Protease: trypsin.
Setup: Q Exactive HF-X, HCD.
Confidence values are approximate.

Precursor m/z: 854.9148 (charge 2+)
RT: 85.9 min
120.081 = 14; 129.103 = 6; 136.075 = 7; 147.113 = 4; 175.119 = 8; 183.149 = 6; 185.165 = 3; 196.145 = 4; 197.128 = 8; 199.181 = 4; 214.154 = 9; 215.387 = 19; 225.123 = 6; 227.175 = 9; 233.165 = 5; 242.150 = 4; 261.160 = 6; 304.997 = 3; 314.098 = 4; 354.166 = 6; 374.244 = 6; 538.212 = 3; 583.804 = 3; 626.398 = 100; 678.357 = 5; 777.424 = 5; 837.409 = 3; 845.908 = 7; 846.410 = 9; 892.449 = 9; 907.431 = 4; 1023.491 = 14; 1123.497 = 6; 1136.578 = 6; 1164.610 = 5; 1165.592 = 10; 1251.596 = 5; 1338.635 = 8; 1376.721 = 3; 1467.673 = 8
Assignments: 120.081 -> Imm-F; 175.119 -> y1; 214.154 -> a2; 225.123 -> b2-NH3; 242.150 -> b2; 354.166 -> b3-NH3; 678.357 -> y5; 777.424 -> y6; 845.908 -> parent-H2O^2; 846.410 -> parent-H2O^2 isotope; 892.449 -> y7; 1023.491 -> y8; 1136.578 -> y9; 1251.596 -> y10; 1338.635 -> y11; 1467.673 -> y12
Proposed peptide: QLESDIMDVNEIFR
Confidence: near certain, 99%
Formula: C73H117N19O26S; Theoretical neutral mass: 1707.8138 Da; Precursor error: +0.7 ppm; Intensity explained: 35%; Backbone bonds with an ion: 9 of 13; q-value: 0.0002; Precursor neutral mass: 1707.815 Da; Residues whose order the peaks leave open: Q1-L2, N10-F13